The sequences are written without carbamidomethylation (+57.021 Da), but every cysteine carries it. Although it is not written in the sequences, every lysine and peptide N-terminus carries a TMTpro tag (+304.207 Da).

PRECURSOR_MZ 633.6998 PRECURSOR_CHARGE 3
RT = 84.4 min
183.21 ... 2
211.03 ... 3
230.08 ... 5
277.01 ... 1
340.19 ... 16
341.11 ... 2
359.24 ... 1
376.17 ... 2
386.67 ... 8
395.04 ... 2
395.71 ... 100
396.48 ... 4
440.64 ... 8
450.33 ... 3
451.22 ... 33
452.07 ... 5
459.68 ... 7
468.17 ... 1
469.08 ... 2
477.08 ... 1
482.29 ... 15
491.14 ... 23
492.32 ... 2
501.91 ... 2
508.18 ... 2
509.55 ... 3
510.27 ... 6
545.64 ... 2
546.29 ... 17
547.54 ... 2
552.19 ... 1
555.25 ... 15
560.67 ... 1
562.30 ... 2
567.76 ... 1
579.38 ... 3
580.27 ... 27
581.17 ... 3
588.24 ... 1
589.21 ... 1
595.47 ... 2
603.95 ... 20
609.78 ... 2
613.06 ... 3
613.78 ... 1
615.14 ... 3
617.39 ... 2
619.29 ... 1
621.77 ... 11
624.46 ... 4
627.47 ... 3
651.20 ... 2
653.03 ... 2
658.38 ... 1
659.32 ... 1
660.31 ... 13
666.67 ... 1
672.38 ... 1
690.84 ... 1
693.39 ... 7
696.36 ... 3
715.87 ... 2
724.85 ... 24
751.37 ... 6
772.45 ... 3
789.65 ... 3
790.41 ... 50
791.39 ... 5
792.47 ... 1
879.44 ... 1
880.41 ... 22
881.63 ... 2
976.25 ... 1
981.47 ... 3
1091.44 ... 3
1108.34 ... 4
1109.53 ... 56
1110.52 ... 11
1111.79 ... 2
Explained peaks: 451.22: y1, 580.27: y2, 693.39: y3, 790.41: y4, 395.71: y4^2, 459.68: y5^2, 510.27: y6^2, 751.37: b3, 880.41: b4, 440.64: b4^2, 981.47: b5, 1109.53: b6, 555.25: b6^2, 603.95: b7^2, 660.31: b8^2, 724.85: b9^2, 772.45: y4-H2O, 482.29: b5-H2O^2, 546.29: b6-H2O^2, 715.87: b9-H2O^2, 491.14: b1 or b5^2, 452.07: y1 13C, 581.17: y2 13C, 791.39: y4 13C, 1110.52: b6 13C
Proposed sequence: WLFETQPLEK
Posterior probability: 0.99
Modified residues: only the fixed ones; Elemental formula: C78[13C]14H141N15[15N]4O23; Theoretical neutral mass: 1898.0799 Da; Mass error: -1.2 ppm; Share of listed intensity explained: 77%; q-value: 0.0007; Species: Homo sapiens; Observed mass: 1898.078 Da

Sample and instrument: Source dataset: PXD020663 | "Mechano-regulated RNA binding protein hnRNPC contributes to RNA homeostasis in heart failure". The material is from Homo sapiens. Peptides were generated by digestion with trypsin. Mass spectrometer Orbitrap Fusion Lumos, fragmentation CID. Fragment tolerance: 0.5 m/z.